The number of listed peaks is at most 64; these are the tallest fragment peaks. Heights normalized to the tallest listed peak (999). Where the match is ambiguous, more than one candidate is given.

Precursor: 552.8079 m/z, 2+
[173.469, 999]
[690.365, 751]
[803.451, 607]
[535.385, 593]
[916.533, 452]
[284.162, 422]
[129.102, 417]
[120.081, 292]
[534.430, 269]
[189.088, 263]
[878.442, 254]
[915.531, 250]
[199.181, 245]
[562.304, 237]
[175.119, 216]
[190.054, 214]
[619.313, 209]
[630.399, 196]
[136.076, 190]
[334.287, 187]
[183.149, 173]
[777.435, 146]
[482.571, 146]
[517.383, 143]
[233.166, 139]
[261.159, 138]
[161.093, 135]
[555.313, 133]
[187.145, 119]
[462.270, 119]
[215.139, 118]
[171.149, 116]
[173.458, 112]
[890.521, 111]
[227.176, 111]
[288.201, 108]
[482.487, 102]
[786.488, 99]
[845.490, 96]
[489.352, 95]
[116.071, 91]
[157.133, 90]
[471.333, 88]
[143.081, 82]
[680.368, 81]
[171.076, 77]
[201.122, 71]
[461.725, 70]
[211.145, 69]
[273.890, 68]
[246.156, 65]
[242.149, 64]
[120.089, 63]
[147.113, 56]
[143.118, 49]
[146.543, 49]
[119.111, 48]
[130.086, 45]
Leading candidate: STLIQC(+58.01)LIR [firm]
Molecular formula: C47H85N13O15S; Bond coverage: 6 of 8; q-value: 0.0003; Protein: Ribosome biogenesis protein BMS1 homolog (BMS1, Q14692); Residues: 96-104; Protein's organism: Homo sapiens; Observed mass: 1103.601 Da; Residues the ladder does not order: S1-T2, C6-L7
Assigned peaks: 175.119 -> y1 | 288.201 -> y2 | 562.304 -> y4 | 690.365 -> y5 | 803.451 -> y6 | 916.533 -> y7 | 189.088 -> b2 | 171.076 -> b2-H2O | 284.162 -> b3-H2O | 161.093 -> a2

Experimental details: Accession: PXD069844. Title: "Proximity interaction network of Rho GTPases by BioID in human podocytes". Sample from Homo sapiens. The sample: material: immortalized podocytes, streptavidin pulldown; treatment: BioID bait Cdc42; genotype: wild type. Enzymatic digestion was performed using trypsin. These spectra were measured on Orbitrap Fusion.